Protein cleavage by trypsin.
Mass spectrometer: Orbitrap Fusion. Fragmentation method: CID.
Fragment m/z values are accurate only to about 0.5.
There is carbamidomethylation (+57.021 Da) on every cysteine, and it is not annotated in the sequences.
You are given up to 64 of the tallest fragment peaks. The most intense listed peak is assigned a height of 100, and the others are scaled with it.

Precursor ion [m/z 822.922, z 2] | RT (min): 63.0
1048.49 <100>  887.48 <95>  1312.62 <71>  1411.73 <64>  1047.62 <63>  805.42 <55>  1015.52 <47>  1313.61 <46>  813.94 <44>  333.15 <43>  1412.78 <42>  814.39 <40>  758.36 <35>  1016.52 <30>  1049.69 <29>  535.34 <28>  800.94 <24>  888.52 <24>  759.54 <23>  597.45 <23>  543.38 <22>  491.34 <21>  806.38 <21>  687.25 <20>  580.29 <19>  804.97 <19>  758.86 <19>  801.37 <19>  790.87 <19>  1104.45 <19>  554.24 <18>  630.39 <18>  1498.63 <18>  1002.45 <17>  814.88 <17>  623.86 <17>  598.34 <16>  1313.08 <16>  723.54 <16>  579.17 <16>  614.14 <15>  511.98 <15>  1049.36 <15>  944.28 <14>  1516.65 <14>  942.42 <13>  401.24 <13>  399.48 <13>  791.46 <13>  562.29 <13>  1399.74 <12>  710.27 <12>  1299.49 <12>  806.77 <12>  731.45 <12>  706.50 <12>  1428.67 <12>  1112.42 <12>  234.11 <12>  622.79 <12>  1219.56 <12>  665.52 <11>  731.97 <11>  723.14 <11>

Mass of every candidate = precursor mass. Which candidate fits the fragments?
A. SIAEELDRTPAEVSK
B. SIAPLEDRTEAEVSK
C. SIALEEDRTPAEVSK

A, sequence SIAEELDRTPAEVSK.

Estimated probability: 99%
Peak assignments: {"y2 +SK": 234.11, "y3 +V": 333.15, "y6 +PAE": 630.39, "y7 +T": 731.45, "y8 +R": 887.48, "y9 +D": 1002.45, "y11++ +EL": 622.79, "y12++ +E": 687.25, "y13++ +A": 723.14, "b4": 401.24, "b7 +ELD": 758.36, "b9 +RT": 1015.52, "b10 +P": 1112.42, "b12 +AE": 1312.62, "b13 +V": 1411.73, "b13++": 706.50, "b14 +S": 1498.63, "precursor-H2O++": 813.94, "y8 13C": 888.52, "b9 13C": 1016.52, "b13 13C": 1412.78}